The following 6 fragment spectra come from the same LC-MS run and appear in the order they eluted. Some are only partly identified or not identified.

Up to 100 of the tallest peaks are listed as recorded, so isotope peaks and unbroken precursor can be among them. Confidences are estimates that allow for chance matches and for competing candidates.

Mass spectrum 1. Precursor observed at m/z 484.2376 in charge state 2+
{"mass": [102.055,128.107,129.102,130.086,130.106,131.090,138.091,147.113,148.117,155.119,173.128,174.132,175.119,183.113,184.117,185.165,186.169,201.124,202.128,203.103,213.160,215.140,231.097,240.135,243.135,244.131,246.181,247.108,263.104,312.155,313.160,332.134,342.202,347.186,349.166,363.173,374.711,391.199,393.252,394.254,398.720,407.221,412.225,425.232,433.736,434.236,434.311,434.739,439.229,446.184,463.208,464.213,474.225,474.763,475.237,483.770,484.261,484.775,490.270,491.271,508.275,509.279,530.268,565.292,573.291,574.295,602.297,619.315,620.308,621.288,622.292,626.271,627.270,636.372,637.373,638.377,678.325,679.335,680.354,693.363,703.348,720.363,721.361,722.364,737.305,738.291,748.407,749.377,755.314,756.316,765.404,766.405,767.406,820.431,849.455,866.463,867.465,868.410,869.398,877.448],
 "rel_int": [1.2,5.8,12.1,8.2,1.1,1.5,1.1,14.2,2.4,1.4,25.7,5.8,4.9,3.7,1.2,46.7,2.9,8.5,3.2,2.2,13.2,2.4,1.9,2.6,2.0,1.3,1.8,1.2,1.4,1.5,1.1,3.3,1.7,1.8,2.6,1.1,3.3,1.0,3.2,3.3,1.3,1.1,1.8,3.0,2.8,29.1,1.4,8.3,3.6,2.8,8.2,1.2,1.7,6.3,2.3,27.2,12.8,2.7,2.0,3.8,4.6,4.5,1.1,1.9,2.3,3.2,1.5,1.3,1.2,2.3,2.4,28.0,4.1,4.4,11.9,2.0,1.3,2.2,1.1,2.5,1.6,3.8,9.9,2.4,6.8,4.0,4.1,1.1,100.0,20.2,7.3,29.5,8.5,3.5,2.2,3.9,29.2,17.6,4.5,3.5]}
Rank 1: VIEYNC[Propionamide]R - 90%
Mods: propionamide on C6 | Molecular formula: C41H66N12O13S | Precursor mass error: +1.4 ppm | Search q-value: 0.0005 | Neutral mass: 966.461 Da | Residues the ladder does not order: V1-I2
Peaks accounted for:
ion	m/z
imm(E)	102.06
y1	175.12
a2	185.17
a2 isotope	186.17
b2	213.16
internal-IE-CO	215.14
internal-IE	243.14
b3	342.20
y2	349.17
y3-NH3	446.18
y3	463.21
y3 isotope	464.21
parent-H2O(2+)	475.24
b5	619.32
y4	626.27
y4 isotope	627.27
y5-H2O	737.31
y5-NH3	738.29
y5	755.31
y5 isotope	756.32

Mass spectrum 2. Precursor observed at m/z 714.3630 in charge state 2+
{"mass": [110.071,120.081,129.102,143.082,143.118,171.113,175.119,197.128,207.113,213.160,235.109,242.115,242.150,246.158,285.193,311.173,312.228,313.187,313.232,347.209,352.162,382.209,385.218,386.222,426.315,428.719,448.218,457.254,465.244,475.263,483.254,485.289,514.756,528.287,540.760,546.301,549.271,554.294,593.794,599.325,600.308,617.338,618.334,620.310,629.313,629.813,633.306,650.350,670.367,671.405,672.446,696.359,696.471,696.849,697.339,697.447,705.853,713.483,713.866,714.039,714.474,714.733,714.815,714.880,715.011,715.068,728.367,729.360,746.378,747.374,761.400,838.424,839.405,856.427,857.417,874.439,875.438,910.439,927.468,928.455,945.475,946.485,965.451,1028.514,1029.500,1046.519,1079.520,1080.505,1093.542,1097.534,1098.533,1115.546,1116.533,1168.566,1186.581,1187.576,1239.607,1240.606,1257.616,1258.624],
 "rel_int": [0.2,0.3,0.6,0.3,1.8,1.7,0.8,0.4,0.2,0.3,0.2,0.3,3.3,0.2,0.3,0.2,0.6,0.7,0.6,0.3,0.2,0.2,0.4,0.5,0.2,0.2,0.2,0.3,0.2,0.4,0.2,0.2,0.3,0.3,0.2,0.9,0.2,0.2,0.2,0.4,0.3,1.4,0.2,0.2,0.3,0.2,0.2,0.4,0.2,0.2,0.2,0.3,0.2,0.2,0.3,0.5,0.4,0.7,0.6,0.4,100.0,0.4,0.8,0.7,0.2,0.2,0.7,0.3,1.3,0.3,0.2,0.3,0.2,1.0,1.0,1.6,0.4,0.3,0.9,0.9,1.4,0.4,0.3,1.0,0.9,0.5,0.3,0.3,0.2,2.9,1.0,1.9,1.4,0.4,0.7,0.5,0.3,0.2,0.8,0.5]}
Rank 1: GIAAST[Dehydrated]AQEAAQTAR - 65%; GIAAS[Dehydrated]TAQEAAQTAR - 25%
The fragments leave the site open.
Neutral mass: 1426.711 Da
Peaks accounted for (top candidate):
ion	m/z
internal-AA	143.08
a2	143.12
b2	171.11
y1	175.12
internal-AST[Dehydrated]	242.12
b3	242.15
y2	246.16
a4	285.19
b4	313.19
b5-H2O	382.21
y8-H2O(2+)	428.72
y4-H2O	457.25
b6-H2O	465.24
y4	475.26
b6	483.25
y10(2+)	514.76
y5-H2O	528.29
y5	546.30
y11-H2O(2+)	549.27
b7	554.29
y12(2+)	593.79
y6-H2O	599.33
y6-NH3	600.31
y6	617.34
y13-H2O(2+)	620.31
y13(2+)	629.31
y13(2+) isotope	629.81
parent-NH3(2+)	705.85
y7-H2O	728.37
y7-NH3	729.36
y7	746.38
y7 isotope	747.37
y8-H2O	856.43
y8-NH3	857.42
y8	874.44
y8 isotope	875.44
y9-H2O	927.47
y9-NH3	928.46
y9	945.48
y9 isotope	946.49
y10	1028.51
y11-H2O	1097.53
y11-H2O isotope	1098.53
y11	1115.55
y12-H2O	1168.57
y12	1186.58
y12 isotope	1187.58
y13-H2O	1239.61
y13-H2O isotope	1240.61
y13	1257.62
y13 isotope	1258.62

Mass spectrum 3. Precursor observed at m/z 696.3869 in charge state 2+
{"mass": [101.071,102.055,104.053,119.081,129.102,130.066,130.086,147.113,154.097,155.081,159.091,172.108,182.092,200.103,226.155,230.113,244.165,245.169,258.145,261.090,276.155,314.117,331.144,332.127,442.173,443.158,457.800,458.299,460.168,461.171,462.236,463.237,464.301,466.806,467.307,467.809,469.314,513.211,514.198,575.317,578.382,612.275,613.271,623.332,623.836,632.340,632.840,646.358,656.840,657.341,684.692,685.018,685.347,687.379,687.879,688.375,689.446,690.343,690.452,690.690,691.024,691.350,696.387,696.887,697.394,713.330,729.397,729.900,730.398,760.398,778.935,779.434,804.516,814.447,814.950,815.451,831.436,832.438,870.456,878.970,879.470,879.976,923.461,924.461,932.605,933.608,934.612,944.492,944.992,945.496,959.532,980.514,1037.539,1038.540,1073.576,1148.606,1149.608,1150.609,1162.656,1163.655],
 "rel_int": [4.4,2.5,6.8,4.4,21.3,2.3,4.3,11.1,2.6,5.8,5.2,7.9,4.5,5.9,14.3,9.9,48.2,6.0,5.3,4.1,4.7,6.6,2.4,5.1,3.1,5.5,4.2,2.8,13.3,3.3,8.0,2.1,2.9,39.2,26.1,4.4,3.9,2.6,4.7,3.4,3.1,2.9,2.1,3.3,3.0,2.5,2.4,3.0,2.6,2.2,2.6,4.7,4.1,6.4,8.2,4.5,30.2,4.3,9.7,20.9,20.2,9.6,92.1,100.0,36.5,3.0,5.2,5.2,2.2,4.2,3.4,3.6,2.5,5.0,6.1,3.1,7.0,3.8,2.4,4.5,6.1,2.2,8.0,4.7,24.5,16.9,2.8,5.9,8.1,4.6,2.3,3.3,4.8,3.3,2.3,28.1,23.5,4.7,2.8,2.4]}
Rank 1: TQDDPRPLPKPK - 99%
Mods: none | Molecular formula: C61H102N18O19 | Precursor mass error: +1.7 ppm | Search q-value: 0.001 | Neutral mass: 1390.759 Da | Residues the ladder does not order: T1-Q2, P5-L8, P9-K10
Peaks accounted for:
ion	m/z
imm(Q)	101.07
y1-H2O	129.10
y1-NH3	130.09
y1	147.11
y2-H2O	226.16
b2	230.11
y2	244.17
y2 isotope	245.17
b4	460.17
b4 isotope	461.17
b8(2+)	462.24
internal-PRPL	464.30
y8(2+)	466.81
y8(2+) isotope	467.31
y8(2+) 2nd isotope	467.81
y4	469.31
b11(2+)	623.33
b11(2+) isotope	623.84
parent-H2O(2+)	687.38
parent-NH3(2+)	687.88
parent-NH3(2+) isotope	688.38
internal-PRPLPK	689.45
internal-PRPLPK isotope	690.45
parent(2+)	696.39
parent(2+) isotope	696.89
parent(2+) 2nd isotope	697.39
b8	923.46
b8 isotope	924.46
y8	932.61
y8 isotope	933.61
y8 2nd isotope	934.61
b10	1148.61
b10 isotope	1149.61
b10 2nd isotope	1150.61
y10	1162.66
y10 isotope	1163.66

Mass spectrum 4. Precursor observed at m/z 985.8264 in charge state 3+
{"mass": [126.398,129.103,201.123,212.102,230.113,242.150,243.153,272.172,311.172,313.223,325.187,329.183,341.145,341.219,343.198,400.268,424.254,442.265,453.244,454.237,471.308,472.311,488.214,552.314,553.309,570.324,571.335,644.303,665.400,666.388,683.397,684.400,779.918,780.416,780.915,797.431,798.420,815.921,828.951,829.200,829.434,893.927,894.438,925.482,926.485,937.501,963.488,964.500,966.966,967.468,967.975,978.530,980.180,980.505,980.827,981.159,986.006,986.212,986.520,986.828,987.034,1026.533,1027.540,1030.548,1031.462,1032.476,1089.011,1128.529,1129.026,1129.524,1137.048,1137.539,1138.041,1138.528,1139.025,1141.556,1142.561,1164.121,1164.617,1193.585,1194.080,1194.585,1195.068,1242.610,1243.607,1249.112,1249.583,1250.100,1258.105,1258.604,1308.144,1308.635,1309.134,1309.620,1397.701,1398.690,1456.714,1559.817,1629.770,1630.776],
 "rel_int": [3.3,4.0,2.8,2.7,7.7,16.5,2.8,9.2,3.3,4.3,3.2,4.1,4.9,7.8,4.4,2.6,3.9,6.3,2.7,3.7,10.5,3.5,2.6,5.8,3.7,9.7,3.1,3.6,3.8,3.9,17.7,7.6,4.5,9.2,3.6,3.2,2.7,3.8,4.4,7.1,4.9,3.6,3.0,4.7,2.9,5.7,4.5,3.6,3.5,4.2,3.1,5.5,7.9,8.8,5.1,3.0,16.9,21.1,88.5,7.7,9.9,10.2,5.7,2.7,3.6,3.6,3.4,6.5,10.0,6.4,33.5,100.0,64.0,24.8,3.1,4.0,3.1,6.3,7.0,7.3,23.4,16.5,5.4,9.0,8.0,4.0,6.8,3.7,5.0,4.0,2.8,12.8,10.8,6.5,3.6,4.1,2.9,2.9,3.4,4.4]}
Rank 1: AGIVTQLPNEFGVC[Propionamide]NVTDTGANPDAKPR - 90%
Mods: propionamide on C14 | Molecular formula: C126H203N37O43S | Precursor mass error: +0.6 ppm | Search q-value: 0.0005 | Neutral mass: 2954.457 Da | Residues the ladder does not order: A1-I3, P8-E10, F11-V13, C14-V16, G20-A21, N22-D24, P27-R28
Peaks accounted for:
ion	m/z
internal-TGA-H2O	212.10
internal-TGA	230.11
b3	242.15
b3 isotope	243.15
y2	272.17
internal-VTQ-H2O	311.17
a4	313.22
internal-LPN	325.19
internal-VTQ	329.18
internal-PNE	341.15
b4	341.22
internal-TQL	343.20
y3	400.27
b5-H2O	424.25
b5	442.27
internal-QLPN	453.24
y9-H2O(2+)	454.24
y4	471.31
y4 isotope	472.31
internal-PNEF	488.21
b6-H2O	552.31
b6-NH3	553.31
b6	570.32
internal-PNEFGV	644.30
b7-H2O	665.40
b7-NH3	666.39
b7	683.40
b7 isotope	684.40
y7-NH3	780.42
y7	797.43
y9	925.48
y9 isotope	926.49
y18(2+)	966.97
y18(2+) isotope	967.47
y18(2+) 2nd isotope	967.98
y10	1026.53
y10 isotope	1027.54
y21-NH3(2+)	1128.53
y21-NH3(2+) isotope	1129.03
y21-NH3(2+) 2nd isotope	1129.52
y21(2+)	1137.05
y11	1141.56
y11 isotope	1142.56
y22(2+)	1193.59
y12	1242.61
y12 isotope	1243.61
y23-NH3(2+)	1249.11
y24(2+)	1308.14
y15	1629.77
y15 isotope	1630.78

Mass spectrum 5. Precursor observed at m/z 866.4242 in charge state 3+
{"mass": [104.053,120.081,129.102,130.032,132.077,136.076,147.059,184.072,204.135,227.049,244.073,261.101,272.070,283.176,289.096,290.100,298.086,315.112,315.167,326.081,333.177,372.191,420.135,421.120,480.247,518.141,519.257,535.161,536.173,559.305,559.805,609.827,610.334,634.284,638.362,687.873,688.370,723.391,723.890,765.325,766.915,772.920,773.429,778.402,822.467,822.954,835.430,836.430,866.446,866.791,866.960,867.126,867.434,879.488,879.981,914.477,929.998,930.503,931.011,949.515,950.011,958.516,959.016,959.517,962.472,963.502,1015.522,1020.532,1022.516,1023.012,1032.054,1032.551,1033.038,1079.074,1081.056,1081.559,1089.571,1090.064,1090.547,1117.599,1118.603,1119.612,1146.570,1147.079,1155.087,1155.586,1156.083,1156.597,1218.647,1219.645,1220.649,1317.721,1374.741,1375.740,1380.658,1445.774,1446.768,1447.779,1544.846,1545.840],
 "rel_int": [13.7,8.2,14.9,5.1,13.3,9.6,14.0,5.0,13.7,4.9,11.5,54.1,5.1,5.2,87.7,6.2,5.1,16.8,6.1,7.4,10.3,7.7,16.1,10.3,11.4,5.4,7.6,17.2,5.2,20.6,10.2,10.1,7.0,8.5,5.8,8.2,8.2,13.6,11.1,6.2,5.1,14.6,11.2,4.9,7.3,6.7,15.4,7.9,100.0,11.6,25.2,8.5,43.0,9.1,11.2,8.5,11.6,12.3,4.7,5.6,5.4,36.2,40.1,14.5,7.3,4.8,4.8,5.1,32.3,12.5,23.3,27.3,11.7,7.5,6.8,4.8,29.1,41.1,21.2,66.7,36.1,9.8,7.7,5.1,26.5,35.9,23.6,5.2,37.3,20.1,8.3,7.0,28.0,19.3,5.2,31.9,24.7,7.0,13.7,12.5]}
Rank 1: NC[Propionamide]MDFGTNVVAGVTPGKGGQLFEGK - 75%
Neutral mass: 2596.251 Da
Peaks accounted for:
ion	m/z
imm(M)	104.05
imm(F)	120.08
y1-H2O	129.10
y2	204.14
a2	261.10
b2-NH3	272.07
internal-PGK	283.18
b2	289.10
b2 isotope	290.10
y3-H2O	315.17
y3	333.18
internal-GTNV	372.19
b3	420.14
internal-C[Propionamide]MD	421.12
y4	480.25
b4-NH3	518.14
b4	535.16
y11(2+)	559.31
y11(2+) isotope	559.81
y12(2+)	609.83
y12(2+) isotope	610.33
y14(2+)	687.87
y14(2+) isotope	688.37
y15(2+)	723.39
y15(2+) isotope	723.89
y16(2+)	772.92
y16(2+) isotope	773.43
y7	778.40
y17(2+)	822.47
y8	835.43
y8 isotope	836.43
y18(2+)	879.49
y19(2+)	930.00
y19(2+) isotope	930.50
y19(2+) 2nd isotope	931.01
y20-H2O(2+)	949.52
y20-H2O(2+) isotope	950.01
y20(2+)	958.52
y20(2+) isotope	959.02
y20(2+) 2nd isotope	959.52
y10	1020.53
y21(2+)	1032.05
y21(2+) isotope	1032.55
y22-NH3(2+)	1081.06
y22-NH3(2+) isotope	1081.56
y22(2+)	1089.57
y22(2+) isotope	1090.06
y11	1117.60
y11 isotope	1118.60
y11 2nd isotope	1119.61
y23-NH3(2+)	1146.57
y23-NH3(2+) isotope	1147.08
y23(2+)	1155.09
y23(2+) isotope	1155.59
y23(2+) 2nd isotope	1156.08
y12	1218.65
y12 isotope	1219.65
y12 2nd isotope	1220.65
y13	1317.72
y14	1374.74
y14 isotope	1375.74
y15	1445.77
y15 isotope	1446.77
y15 2nd isotope	1447.78
y16	1544.85
y16 isotope	1545.84

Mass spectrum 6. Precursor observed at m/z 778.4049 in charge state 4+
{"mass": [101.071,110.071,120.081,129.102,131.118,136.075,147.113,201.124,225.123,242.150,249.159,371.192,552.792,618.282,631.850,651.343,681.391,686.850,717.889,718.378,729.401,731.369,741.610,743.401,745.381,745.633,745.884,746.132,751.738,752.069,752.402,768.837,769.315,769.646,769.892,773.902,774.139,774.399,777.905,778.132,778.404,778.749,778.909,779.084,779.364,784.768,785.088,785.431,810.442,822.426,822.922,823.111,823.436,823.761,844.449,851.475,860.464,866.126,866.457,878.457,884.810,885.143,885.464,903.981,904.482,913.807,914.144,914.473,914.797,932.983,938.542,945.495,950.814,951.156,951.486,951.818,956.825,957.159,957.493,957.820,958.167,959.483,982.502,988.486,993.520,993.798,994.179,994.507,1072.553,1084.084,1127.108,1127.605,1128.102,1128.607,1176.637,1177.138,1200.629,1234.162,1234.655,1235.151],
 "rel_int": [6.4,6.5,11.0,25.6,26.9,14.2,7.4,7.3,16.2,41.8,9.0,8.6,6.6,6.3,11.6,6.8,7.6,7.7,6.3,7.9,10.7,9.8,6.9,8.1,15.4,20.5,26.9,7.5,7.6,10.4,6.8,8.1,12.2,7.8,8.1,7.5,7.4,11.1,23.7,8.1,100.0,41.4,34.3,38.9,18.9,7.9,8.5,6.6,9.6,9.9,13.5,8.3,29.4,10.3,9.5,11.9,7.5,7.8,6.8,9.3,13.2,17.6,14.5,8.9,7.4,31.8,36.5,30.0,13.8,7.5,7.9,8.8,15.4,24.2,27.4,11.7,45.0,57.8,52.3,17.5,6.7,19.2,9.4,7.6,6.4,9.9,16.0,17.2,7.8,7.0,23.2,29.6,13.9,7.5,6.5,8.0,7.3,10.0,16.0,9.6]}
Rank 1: LQESGQDVSFIVRSEYGYLKEHGLQVK selected as M+1 - 95%
Mods: none | Molecular formula: C139H217N37O44 | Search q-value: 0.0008 | Neutral mass: 3109.590 Da (M+1 peak) | Residues the ladder does not order: L1-Q2, G5-Q6, S9-V12, R13-S14, Y16-L19, H22-V26
Peaks accounted for:
ion	m/z
imm(Q)	101.07
imm(H)	110.07
imm(F)	120.08
y1-H2O	129.10
imm(Y)	136.08
y1	147.11
b2-NH3	225.12
b2	242.15
b3	371.19
y6	681.39
y12(2+)	717.89
y19(3+)	751.74
y19(3+) isotope	752.07
y19(3+) 2nd isotope	752.40
b14(2+)	773.90
b14(2+) isotope	774.40
y20(3+)	784.77
y7	810.44
y21(3+)	823.11
y23(3+)	884.81
y23(3+) isotope	885.14
y15(2+)	903.98
y15(2+) isotope	904.48
y24(3+)	913.81
y24(3+) isotope	914.14
y24(3+) 2nd isotope	914.47
y8	938.54
y25(3+)	956.83
y25(3+) isotope	957.16
y25(3+) 2nd isotope	957.49
y25(3+) 3rd isotope	957.82
b26(3+)	988.49
y19(2+)	1127.11
y19(2+) isotope	1127.61
y19(2+) 2nd isotope	1128.10
y19(2+) 3rd isotope	1128.61
y20(2+)	1176.64
y20(2+) isotope	1177.14
y21(2+)	1234.16
y21(2+) isotope	1234.66
y21(2+) 2nd isotope	1235.15

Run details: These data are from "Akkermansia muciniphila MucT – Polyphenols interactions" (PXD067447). The sample material stems from Akkermansia muciniphila ATCC BAA-835. Proteins were digested with trypsin. Recorded with HCD fragmentation (instrument: Orbitrap Exploris 480).